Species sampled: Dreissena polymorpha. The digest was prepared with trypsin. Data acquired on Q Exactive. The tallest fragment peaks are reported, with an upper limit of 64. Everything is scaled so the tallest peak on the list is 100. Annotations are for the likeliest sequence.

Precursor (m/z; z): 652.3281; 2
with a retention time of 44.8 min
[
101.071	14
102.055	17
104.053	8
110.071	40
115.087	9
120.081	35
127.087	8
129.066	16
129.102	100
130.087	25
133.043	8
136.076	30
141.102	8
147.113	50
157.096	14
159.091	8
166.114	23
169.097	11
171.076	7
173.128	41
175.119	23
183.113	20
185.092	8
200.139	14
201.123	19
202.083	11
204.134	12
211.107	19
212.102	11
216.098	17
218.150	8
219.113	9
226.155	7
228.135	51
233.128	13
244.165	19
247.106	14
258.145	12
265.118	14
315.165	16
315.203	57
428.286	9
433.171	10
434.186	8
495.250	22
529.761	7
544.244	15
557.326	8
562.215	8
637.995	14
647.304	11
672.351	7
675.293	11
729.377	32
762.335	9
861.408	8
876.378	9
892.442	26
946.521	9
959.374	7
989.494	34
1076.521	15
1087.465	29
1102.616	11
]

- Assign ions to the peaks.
  y1: 147.113
y2: 218.150
y3: 315.203
y4: 428.286
y5: 557.326
y6: 672.351
y7: 729.377
y8: 892.442
y9: 989.494
y9++: 495.250
y10: 1076.521
b2: 228.135
b3: 315.165
b8: 876.378
y1-H2O: 129.102
y1-NH3: 130.087
y2-NH3: 201.123
y10-H2O++: 529.761
b2-NH3: 211.107
a2: 200.139
internal PYGD: 433.171
internal PYGDE: 562.215
E immonium: 102.055
Y immonium: 136.076

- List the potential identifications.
  LNSPYGDELPAK
Certainty: confident

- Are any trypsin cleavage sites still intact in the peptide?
  Missed cleavages: none.

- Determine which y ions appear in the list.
  y1, y2, y3, y4, y5, y6, y7, y8, y9 and y10.

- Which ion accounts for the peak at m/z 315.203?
  The signal at m/z 315.203 corresponds to y3, namely the last 3 residues (PAK), charge 1+.

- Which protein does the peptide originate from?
  Aconitate hydratase, mitochondrial (DPMN_035060, A0A9D4RML8), residues 551 to 562 (other genes whose proteins hold it: 1).